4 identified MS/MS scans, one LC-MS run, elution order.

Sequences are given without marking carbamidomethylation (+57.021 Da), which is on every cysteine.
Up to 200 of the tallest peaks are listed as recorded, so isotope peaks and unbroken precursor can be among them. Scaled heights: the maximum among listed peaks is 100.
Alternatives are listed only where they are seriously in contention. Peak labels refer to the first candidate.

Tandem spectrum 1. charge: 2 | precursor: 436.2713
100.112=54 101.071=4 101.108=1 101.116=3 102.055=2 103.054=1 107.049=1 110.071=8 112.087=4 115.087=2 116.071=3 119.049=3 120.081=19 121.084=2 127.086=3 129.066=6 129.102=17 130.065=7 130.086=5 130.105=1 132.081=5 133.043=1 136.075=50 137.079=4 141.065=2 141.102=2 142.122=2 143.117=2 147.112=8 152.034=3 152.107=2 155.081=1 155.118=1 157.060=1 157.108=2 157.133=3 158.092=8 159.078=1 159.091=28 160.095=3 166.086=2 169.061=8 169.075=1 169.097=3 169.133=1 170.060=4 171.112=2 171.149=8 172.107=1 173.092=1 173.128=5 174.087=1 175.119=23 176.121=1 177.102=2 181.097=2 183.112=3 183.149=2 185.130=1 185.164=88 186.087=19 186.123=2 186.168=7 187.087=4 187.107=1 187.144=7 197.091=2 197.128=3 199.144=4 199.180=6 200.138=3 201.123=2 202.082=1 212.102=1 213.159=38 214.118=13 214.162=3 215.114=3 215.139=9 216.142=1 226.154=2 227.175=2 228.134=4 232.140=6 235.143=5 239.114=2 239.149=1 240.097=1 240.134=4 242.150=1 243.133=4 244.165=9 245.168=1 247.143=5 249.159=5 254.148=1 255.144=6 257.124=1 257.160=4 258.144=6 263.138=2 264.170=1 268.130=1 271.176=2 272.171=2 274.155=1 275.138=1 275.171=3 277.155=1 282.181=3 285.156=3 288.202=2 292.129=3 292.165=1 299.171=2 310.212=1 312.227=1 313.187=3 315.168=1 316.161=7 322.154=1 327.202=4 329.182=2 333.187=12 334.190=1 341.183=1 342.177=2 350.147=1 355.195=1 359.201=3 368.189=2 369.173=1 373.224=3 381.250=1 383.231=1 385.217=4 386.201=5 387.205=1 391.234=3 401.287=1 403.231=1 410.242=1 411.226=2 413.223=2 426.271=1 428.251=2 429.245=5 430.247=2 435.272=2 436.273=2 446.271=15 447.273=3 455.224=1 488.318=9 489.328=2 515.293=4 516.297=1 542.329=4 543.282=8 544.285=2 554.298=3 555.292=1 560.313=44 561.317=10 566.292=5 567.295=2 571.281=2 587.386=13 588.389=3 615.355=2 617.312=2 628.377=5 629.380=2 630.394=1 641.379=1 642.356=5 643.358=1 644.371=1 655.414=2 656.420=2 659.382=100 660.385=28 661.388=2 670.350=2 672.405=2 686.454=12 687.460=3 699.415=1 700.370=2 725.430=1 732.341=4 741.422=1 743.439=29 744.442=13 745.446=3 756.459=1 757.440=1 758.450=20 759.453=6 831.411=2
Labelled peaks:
- imm R-NH3, 112.087
- int. TG-H2O, 141.065
- y1-H2O, 157.108
- y1-NH3, 158.092
- int. TG, 159.078
- int. VV-CO, 171.149
- y1, 175.119
- y1 M+1, 176.121
- a2, 185.164
- int. VN-CO, 186.123
- a2 M+1, 186.168
- int. LT-CO, 187.144
- int. LT-H2O, 197.128
- int. VV, 199.144
- int. NL-CO, 200.138
- b2, 213.159
- int. VN, 214.118
- b2 M+1, 214.162
- y2-NH3, 215.114
- int. LT, 215.139
- int. LT M+1, 216.142
- int. NL, 228.134
- y2, 232.140
- b3, 312.227
- int. VVN, 313.187
- y3-NH3, 316.161
- int. VNL, 327.202
- int. NLT, 329.182
- y3, 333.187
- y3 M+1, 334.190
- int. NLTG, 386.201
- int. NLTG M+1, 387.205
- b4, 426.271
- int. VNLT, 428.251
- y4-NH3, 429.245
- y4-NH3 M+1, 430.247
- parent^2+, 436.273
- y4, 446.271
- y4 M+1, 447.273
- y5-NH3, 543.282
- y5-NH3 M+1, 544.285
- y5, 560.313
- y5 M+1, 561.317
- y6-NH3, 642.356
- y6-NH3 M+1, 643.358
- y6, 659.382
- y6 M+1, 660.385
- y6 M+2, 661.388
- y7-NH3, 741.422
- y7, 758.450
- y7 M+1, 759.453
Candidate sequences: {"IVVNLTGR": 0.99}
Likely interfering peptide: GQVVSLIR (2+, m/z 436.27): b2 186.087, b3 285.156, y2 288.202, y3 401.287, y4 488.318, y5 587.386, y6 686.454

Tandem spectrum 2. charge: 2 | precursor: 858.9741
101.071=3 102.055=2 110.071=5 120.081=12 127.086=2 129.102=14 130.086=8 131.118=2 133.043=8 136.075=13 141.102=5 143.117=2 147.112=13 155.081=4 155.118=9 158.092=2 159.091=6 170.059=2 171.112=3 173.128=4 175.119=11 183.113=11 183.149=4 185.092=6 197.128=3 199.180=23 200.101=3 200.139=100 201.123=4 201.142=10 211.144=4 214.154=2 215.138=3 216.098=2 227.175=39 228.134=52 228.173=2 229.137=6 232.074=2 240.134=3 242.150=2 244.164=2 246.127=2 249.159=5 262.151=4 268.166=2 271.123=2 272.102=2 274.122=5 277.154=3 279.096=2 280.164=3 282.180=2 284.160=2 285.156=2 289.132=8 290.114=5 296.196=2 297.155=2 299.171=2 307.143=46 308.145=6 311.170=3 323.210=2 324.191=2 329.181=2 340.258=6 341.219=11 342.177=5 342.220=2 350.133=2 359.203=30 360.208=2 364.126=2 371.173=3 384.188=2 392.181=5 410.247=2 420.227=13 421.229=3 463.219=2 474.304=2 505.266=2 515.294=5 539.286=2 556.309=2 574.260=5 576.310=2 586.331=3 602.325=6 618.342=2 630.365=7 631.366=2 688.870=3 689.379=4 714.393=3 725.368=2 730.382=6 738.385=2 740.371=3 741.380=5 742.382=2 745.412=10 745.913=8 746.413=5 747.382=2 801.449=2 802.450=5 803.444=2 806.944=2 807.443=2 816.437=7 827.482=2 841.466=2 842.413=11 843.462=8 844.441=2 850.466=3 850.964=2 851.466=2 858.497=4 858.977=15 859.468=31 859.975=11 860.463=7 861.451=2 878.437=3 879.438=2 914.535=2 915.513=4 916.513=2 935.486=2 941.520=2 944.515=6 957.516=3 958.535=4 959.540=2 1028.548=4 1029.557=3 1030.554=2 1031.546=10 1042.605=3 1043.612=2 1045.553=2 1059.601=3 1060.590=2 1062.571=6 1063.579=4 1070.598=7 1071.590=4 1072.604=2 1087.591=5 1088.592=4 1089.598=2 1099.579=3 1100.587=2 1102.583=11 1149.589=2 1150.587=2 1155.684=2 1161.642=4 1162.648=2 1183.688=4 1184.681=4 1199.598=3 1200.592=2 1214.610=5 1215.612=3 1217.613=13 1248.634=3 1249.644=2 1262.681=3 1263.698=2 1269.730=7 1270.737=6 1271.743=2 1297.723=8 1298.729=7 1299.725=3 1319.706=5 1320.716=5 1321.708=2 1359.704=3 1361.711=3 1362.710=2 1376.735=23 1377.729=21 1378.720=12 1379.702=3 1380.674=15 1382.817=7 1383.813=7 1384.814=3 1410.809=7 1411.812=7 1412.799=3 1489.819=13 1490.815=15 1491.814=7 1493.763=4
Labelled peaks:
- imm E, 102.055
- imm F, 120.081
- y1-H2O, 129.102
- y1-NH3, 130.086
- imm C(cam), 133.043
- int. LG-CO, 143.117
- y1, 147.112
- int. LG, 171.112
- int. TV-CO, 173.128
- int. TV-H2O, 183.113
- int. PI-CO, 183.149
- int. IL-CO, 199.180
- a2, 200.139
- int. TV, 201.123
- a2 M+1, 201.142
- int. PI, 211.144
- int. GGT, 216.098
- int. IL, 227.175
- b2, 228.134
- b2 M+1, 229.137
- int. IC-CO, 246.127
- int. IC, 274.122
- y2-H2O, 289.132
- y2-NH3, 290.114
- y2, 307.143
- y2 M+1, 308.145
- b3-H2O, 323.210
- b3-NH3, 324.191
- int. LGGT, 329.181
- b3, 341.219
- b3 M+1, 342.220
- y3, 420.227
- y3 M+1, 421.229
- b6-NH3, 539.286
- b6, 556.309
- y5, 630.365
- y5 M+1, 631.366
- y12^2+, 688.870
- y13^2+, 745.412
- y13^2+ M+1, 745.913
- y13^2+ M+2, 746.413
- b8, 802.450
- parent-NH3^2+, 850.466
- parent-NH3^2+ M+1, 850.964
- parent-NH3^2+ M+2, 851.466
- parent^2+, 858.977
- y7, 915.513
- y7 M+1, 916.513
- b9-NH3, 941.520
- b9, 958.535
- b9 M+1, 959.540
- y8-NH3, 1045.553
- y8, 1062.571
- y8 M+1, 1063.579
- b10, 1087.591
- b10 M+1, 1088.592
- b10 M+2, 1089.598
- y9, 1161.642
- y9 M+1, 1162.648
- y10, 1262.681
- a12, 1269.730
- a12 M+1, 1270.737
- a12 M+2, 1271.743
- b12, 1297.723
- b12 M+1, 1298.729
- b12 M+2, 1299.725
- y11, 1319.706
- y11 M+1, 1320.716
- y12-NH3, 1359.704
- y12, 1376.735
- y12 M+1, 1377.729
- a13, 1382.817
- a13 M+1, 1383.813
- a13 M+2, 1384.814
- b13, 1410.809
- b13 M+1, 1411.812
- y13, 1489.819
- y13 M+1, 1490.815
- y13 M+2, 1491.814
Candidate sequences: {"NILGGTVFREPIICK": 0.99}

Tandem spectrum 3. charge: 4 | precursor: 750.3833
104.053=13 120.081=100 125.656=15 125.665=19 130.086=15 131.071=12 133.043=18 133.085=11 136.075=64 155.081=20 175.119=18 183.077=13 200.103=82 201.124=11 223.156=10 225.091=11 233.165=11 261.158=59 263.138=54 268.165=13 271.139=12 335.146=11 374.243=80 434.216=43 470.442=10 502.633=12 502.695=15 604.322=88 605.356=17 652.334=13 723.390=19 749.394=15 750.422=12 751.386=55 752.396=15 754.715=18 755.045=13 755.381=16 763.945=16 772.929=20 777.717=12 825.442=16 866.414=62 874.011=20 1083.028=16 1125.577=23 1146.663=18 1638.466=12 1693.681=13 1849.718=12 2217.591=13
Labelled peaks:
- imm F, 120.081
- imm C(cam), 133.043
- int. PG, 155.081
- y1, 175.119
- b2-NH3, 183.077
- b2, 200.103
- int. SL, 201.124
- b3, 271.139
- y2, 335.146
- y3, 434.216
- y5, 604.322
- b7, 652.334
- b14^2+, 723.390
- b15^2+, 772.929
- y7, 866.414
- y19^2+, 1125.577
Candidate sequences: {"AQAQPGVPLRELGQVVECSLDFGLVCR": 0.90}

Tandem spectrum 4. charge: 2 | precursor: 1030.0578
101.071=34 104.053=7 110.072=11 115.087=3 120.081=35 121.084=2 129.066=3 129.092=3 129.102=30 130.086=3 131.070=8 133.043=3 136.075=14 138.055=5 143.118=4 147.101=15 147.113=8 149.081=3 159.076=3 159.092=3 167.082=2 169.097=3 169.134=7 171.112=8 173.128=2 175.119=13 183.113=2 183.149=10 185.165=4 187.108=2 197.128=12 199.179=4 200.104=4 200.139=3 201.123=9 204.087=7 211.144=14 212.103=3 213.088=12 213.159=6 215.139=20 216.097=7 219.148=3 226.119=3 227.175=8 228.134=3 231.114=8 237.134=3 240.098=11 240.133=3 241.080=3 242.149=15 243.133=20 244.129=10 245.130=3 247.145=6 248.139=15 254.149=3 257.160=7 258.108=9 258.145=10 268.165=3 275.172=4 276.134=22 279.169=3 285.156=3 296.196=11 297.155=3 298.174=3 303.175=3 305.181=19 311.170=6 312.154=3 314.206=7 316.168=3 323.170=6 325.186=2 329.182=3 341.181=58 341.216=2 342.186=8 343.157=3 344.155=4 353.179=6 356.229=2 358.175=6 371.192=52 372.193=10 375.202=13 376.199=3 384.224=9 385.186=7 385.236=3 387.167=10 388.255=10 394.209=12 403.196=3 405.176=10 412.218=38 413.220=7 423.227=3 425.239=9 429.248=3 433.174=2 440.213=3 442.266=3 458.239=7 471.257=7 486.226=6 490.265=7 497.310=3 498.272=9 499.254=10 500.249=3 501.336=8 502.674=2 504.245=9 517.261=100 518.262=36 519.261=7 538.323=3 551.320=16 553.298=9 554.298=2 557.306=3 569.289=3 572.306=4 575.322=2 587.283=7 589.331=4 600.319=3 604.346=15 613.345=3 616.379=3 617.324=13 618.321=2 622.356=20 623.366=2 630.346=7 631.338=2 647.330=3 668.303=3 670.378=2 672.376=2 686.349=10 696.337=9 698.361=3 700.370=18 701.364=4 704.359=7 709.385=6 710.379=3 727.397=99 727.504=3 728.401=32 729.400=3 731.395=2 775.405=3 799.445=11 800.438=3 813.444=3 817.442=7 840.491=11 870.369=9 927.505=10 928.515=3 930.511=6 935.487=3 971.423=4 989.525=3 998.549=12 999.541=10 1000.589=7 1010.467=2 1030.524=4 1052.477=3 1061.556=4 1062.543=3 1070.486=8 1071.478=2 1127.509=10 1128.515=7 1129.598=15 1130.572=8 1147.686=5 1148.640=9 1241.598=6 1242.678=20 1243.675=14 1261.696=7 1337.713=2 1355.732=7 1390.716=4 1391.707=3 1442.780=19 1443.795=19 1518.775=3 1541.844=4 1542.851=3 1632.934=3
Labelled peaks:
- imm Q, 101.071
- imm M, 104.053
- imm F, 120.081
- imm F M+1, 121.084
- y2-H2O, 159.076
- a2, 215.139
- b2, 243.133
- int. SIL-H2O, 296.196
- int. SIP, 298.174
- y3, 305.181
- int. SIL, 314.206
- int. LMA, 316.168
- int. PDK, 341.181
- int. PDK M+1, 342.186
- b3-H2O, 353.179
- b3, 371.192
- b3 M+1, 372.193
- int. QFV, 375.202
- int. EQF-H2O, 387.167
- int. EQF, 405.176
- int. PDKA, 412.218
- int. PDKA M+1, 413.220
- int. ILMA, 429.248
- y5-H2O, 499.254
- b4-H2O, 500.249
- int. EQFV, 504.245
- y5, 517.261
- y5 M+1, 518.262
- y5 M+2, 519.261
- int. PLPDK, 551.320
- a5, 589.331
- b5, 617.324
- int. PLPDKA, 622.356
- y6, 630.346
- b6-H2O, 686.349
- b6, 704.359
- y7-H2O, 709.385
- y7-NH3, 710.379
- y7, 727.397
- y7 M+1, 728.401
- y7 M+2, 729.400
- b7-H2O, 799.445
- b7, 817.442
- y8, 840.491
- y9, 927.505
- y9 M+1, 928.515
- b8, 930.511
- y10, 998.549
- b9, 1061.556
- y11, 1129.598
- y12, 1242.678
- y12 M+1, 1243.675
- y13, 1355.732
- y14, 1442.780
- y14 M+1, 1443.795
- y15, 1541.844
- y15 M+1, 1542.851
Candidate sequences: {"LEQFVSILMASIPLPDKAS": 0.99}

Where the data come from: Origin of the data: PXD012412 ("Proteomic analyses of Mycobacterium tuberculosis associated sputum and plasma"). Organisms in this study: Mycobacterium tuberculosis and Homo sapiens. Experimental condition: extract: FASP tryptic digest. The protease used was trypsin. Data were collected with HCD fragmentation on Q Exactive.